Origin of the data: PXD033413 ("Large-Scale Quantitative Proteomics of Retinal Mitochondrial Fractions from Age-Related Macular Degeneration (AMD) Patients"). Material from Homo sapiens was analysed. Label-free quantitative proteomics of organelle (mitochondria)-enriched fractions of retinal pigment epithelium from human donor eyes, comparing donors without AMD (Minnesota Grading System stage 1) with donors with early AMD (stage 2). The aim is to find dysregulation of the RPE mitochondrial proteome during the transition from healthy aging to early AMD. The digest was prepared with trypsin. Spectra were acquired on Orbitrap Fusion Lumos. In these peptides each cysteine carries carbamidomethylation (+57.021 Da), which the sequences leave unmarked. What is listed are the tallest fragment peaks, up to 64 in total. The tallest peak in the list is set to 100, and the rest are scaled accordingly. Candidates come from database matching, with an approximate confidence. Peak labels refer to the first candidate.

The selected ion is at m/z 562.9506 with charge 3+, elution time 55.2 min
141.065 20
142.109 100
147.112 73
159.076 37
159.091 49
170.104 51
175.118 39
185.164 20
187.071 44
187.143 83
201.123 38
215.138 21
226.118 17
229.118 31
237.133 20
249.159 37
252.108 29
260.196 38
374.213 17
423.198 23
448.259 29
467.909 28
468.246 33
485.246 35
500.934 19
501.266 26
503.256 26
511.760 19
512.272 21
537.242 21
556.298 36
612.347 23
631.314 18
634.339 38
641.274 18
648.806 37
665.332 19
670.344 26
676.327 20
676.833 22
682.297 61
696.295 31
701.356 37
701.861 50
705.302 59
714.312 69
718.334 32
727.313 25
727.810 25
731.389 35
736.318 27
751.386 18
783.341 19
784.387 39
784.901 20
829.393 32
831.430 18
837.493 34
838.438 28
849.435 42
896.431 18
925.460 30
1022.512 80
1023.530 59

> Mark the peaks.
147.112 (y1 +K) | 260.196 (y2 +I) | 448.259 (y4 +GM) | 634.339 (y5 +W) | 838.438 (y7 +GF) | 925.460 (y8 +S) | 1022.512 (y9 +P) | 511.760 (y9²⁺) | 701.356 (y12²⁺ +HNK) | 467.909 (y12³⁺) | 500.934 (y13³⁺ +V) | 187.071 (b2 +GE) | 423.198 (b4 +VH) | 537.242 (b5 +N) | 665.332 (b6 +K) | 849.435 (b8 +PS) | 648.806 (b12²⁺) | 374.213 (y3-NH3) | 503.256 (y9-NH3²⁺) | 159.076 (a2) | 159.091 (imm W) | 468.246 (y12³⁺ M+1) | 501.266 (y13³⁺ M+1) | 701.861 (y12²⁺ M+1)

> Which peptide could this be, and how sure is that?
GEVHNKPSGFWGMIK
Match probability: 0.99